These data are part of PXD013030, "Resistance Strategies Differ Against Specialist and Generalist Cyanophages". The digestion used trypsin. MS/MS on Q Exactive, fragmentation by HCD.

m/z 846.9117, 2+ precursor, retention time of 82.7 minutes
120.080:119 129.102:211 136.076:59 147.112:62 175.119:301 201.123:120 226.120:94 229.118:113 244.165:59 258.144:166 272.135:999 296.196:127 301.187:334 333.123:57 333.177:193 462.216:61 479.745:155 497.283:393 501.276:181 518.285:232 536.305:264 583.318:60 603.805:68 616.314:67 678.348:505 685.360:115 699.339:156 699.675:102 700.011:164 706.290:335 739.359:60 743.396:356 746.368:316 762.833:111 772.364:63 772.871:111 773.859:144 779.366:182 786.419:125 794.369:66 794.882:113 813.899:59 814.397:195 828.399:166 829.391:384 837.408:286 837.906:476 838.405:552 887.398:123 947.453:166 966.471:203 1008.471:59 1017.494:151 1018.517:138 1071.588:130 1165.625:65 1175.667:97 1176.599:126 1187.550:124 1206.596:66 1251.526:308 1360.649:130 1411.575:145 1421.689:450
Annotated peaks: 147.11 -> y1 +K, 333.18 -> y3 +GE, 462.22 -> y4 +E, 746.37 -> y7 +GNL, 1008.47 -> y9 +FD, 1421.69 -> y13, 272.14 -> b2 +RN[Deamidated], 685.36 -> b6, 947.45 -> b8 +FD, 616.31 -> b11^2+ +GNL, 1360.65 -> b12 +E, 773.86 -> b14^2+ +GE, 129.10 -> y1-H2O, 258.14 -> y2-H2O, 837.91 -> parent-H2O^2+, 838.41 -> parent-NH3^2+, 120.08 -> imm. F
Match: RN[Deamidated]GKVEFDGNLEGEK (confidence 65%)
Measured neutral mass: 1691.809 Da